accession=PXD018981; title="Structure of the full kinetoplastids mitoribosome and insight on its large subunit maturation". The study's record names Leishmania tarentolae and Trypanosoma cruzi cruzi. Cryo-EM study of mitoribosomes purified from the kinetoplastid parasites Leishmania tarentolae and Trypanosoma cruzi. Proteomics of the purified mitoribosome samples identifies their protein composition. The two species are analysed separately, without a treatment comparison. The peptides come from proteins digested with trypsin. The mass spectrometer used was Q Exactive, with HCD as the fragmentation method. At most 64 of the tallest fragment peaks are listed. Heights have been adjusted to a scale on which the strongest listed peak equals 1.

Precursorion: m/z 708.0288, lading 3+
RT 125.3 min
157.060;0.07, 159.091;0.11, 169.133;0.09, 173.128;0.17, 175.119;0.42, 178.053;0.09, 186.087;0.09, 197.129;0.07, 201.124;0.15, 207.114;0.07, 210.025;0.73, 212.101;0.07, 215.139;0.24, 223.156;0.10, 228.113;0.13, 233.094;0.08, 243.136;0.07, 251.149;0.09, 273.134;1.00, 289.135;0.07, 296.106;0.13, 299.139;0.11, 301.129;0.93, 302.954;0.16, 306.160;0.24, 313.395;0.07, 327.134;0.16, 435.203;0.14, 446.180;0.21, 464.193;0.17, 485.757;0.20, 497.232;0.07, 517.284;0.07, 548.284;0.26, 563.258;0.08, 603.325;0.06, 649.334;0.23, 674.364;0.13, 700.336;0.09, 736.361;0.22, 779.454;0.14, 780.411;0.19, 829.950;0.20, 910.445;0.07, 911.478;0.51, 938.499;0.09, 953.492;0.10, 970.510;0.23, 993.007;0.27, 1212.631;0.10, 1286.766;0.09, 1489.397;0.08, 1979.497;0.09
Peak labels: y1 175.12, y4 517.28, y8 970.51, y8++ 485.76, y10 1212.63, y13++ 780.41, y14++ 829.95, y15++ 911.48, y16++ 993.01, b2 301.13, b3 464.19, b4 563.26, b7 910.45, b3-H2O 446.18, a2 273.13, SI-CO internal 173.13, SI internal 201.12, PN internal 212.10, LE-CO internal 215.14, LE internal 243.14, YY-CO internal 299.14, YY internal 327.13
Sequence: HYYVFSILEPNIEGRER, 0.99
Molecular formula: C97H144N26O28 | Cleavages seen: 8 of 16 | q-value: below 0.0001 | Residues the ladder does not order: F5-I7, L8-E9, P10-E13, G14-E16